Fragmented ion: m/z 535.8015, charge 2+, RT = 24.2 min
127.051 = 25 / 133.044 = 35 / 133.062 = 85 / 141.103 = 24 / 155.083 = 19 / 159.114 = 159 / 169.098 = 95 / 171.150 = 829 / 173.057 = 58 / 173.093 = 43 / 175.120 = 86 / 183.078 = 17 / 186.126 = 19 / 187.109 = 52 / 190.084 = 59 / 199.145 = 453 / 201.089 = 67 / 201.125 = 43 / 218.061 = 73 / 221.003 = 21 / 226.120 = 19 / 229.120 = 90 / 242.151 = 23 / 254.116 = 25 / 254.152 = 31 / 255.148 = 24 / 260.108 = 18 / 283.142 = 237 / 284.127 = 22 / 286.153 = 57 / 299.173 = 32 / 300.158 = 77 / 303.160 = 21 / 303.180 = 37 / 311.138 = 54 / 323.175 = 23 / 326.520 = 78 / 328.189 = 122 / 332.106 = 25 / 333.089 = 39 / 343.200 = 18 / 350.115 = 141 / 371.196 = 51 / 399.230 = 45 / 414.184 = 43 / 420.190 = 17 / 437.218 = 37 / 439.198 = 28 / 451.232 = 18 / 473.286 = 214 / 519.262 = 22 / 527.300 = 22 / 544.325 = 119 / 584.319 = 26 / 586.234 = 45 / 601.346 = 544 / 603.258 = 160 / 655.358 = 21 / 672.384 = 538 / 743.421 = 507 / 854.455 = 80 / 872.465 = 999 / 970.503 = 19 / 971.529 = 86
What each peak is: {"175.120": "y1", "303.180": "y2", "473.286": "y4", "544.325": "y5", "601.346": "y6", "672.384": "y7", "743.421": "y8", "872.465": "y9", "971.529": "y10", "199.145": "b2", "328.189": "b3", "399.230": "b4", "286.153": "y2-NH3", "527.300": "y5-NH3", "584.319": "y6-NH3", "655.358": "y7-NH3", "854.455": "y9-H2O", "171.150": "a2", "173.093": "int(EA-CO)", "183.078": "int(EA-H2O)", "201.089": "int(EA)", "201.125": "int(VE-CO)", "229.120": "int(VE)", "242.151": "int(LQ)", "299.173": "int(GLQ)", "300.158": "int(VEA)", "371.196": "int(VEAA)"}
Candidate sequences: {"VVEAAGAGLQR": "99%"}
Modified residues: none | Precursor error: +0.4 ppm | Explained intensity: 73% | Bond coverage: 9 of 10 | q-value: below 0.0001 | Protein's organism: Trichoplusia ni

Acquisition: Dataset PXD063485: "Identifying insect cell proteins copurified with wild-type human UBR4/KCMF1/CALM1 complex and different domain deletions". The biological source of the sample is Trichoplusia ni. The protease here was trypsin. Spectra were recorded on Orbitrap Exploris 480 using HCD fragmentation.